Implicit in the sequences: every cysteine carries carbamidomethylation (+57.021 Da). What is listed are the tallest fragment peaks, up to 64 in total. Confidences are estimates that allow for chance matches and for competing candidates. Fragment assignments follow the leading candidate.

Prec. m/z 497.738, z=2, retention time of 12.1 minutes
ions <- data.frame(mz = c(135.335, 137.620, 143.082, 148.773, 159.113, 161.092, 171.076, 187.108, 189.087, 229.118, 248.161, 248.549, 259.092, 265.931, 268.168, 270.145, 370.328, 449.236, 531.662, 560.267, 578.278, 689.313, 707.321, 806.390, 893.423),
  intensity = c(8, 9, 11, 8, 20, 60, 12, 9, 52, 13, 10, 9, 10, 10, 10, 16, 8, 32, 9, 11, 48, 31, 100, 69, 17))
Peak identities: [(248.161, "y2"), (449.236, "y4"), (578.278, "y5"), (707.321, "y6"), (806.390, "y7"), (893.423, "y8"), (189.087, "b2"), (560.267, "y5-18"), (689.313, "y6-18"), (171.076, "b2-18"), (270.145, "b3-18"), (161.092, "a2"), (159.113, "internal SV-28"), (187.108, "internal SV"), (229.118, "internal VE"), (259.092, "internal EE")]
Best hit: TSVEESNTK
Match probability: 0.99
Calculated mass: 993.4615 Da
Share of listed intensity explained: 86%
Bond coverage: 6 of 8
Source protein: Uncharacterized protein LOC113505135 (LOC113505135, A0A7E5WSA1)
Species: Trichoplusia ni
Order not fixed by the main ion series: S6-N7, T8-K9

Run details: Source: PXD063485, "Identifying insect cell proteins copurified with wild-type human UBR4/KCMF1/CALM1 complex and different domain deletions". The sample material stems from Trichoplusia ni. Conditions of this sample: strain: High Five cells; material: purified recombinant human UBR4/KCMF1/CALM1 complex with copurified insect proteins; extract: HisTrap affinity and size-exclusion purification. Digest: trypsin. Run on Orbitrap Exploris 480, fragmented with HCD.